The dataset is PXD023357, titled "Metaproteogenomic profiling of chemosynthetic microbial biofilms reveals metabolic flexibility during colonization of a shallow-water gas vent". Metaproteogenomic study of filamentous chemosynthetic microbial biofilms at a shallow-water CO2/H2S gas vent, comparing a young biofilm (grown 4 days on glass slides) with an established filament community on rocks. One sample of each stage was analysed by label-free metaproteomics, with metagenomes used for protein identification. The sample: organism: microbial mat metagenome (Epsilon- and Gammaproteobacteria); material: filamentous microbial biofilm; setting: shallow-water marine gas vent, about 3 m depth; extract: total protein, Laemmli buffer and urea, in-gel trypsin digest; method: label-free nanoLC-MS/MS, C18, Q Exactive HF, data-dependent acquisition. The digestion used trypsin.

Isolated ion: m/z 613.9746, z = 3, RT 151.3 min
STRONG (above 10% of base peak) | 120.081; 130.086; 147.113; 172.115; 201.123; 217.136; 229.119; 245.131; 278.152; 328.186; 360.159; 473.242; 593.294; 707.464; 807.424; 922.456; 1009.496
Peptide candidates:
* MIDIVSATSDTIDSLMK 99%
Chemical formula: C77H134N18O29S2; Calculated monoisotopic mass: 1838.9006 Da; Precursor error: +0.8 ppm; Share of listed intensity explained: 82%; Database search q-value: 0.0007; Neutral mass: 1838.902 Da; Order taken from the database: M1-I2, V5-T8, T11-I12, D13-L15
Annotated peaks: 130.086 [y1-NH3] | 147.113 [y1] | 201.123 [internal-SL] | 217.136 [a2] | 229.119 [internal-ID] | 245.131 [b2] | 278.152 [y2] | 328.186 [internal-DIV] | 360.159 [b3] | 473.242 [b4] | 593.294 [y5] | 807.424 [y7] | 922.456 [y8] | 1009.496 [y9]